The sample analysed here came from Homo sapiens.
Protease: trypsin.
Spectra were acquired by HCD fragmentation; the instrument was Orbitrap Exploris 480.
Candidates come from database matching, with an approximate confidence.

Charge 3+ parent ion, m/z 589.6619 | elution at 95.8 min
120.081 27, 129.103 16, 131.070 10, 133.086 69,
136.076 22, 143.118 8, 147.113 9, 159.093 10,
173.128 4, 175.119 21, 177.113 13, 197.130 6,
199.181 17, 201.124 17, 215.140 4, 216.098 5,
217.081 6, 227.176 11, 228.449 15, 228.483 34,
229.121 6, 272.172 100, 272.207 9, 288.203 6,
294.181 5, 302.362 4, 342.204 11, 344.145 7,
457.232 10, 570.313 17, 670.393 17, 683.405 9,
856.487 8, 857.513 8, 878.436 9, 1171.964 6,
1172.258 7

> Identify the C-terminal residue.
That is arginine (R).

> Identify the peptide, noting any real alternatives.
1) ILDIDIPMSVGIIDPR 99%

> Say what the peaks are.
175.119 → y1
199.181 → a2
227.176 → b2
272.172 → y2
342.204 → b3
344.145 → internal DID
457.232 → internal LDID
570.313 → b5
670.393 → y6
683.405 → b6
856.487 → y8

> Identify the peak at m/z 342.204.
The ion observed at m/z 342.204 is b3. It represents the first 3 residues (ILD), charge 1+.

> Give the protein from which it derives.
Alpha-globin transcription factor CP2 (TFCP2, Q12800), residues 149 to 164.

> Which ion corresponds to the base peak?
That's y2 at m/z 272.172, in other words the last 2 residues (PR), charge 1+.